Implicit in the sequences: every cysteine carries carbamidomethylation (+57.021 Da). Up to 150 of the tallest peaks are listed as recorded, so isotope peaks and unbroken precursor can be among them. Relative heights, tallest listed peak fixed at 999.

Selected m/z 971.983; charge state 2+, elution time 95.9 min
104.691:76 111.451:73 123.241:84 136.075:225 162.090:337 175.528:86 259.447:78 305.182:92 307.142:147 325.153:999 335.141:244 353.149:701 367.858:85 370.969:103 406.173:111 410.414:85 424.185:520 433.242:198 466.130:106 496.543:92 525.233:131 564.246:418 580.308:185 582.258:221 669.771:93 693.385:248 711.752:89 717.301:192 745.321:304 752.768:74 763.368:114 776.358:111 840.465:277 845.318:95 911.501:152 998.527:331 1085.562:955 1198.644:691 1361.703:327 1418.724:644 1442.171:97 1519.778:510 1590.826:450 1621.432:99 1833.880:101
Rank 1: (ac)-FYATGYISSAFLFGATGK (0.99)
Modifications: acetylation on the N-terminus | Intensity explained: 82% | Cleavages seen: 13 of 17 | Organism: Homo sapiens | Residues the ladder does not order: F1-Y2, G14-A15, T16-K18
Ion assignments:
immonium Y: 136.075
a1: 162.090
y3: 305.182
a2: 325.153
b2-H2O: 335.141
b2: 353.149
b3-H2O: 406.173
b3: 424.185
y5: 433.242
b4: 525.233
b5-H2O: 564.246
y6: 580.308
b5: 582.258
y7: 693.385
b6: 745.321
y8: 840.465
y9: 911.501
y10: 998.527
y11: 1085.562
y12: 1198.644
y13: 1361.703
y14: 1418.724
y15: 1519.778
y16: 1590.826

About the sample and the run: Organism(s): Homo sapiens. Cleavage enzyme: trypsin. For these spectra the fragmentation method was HCD.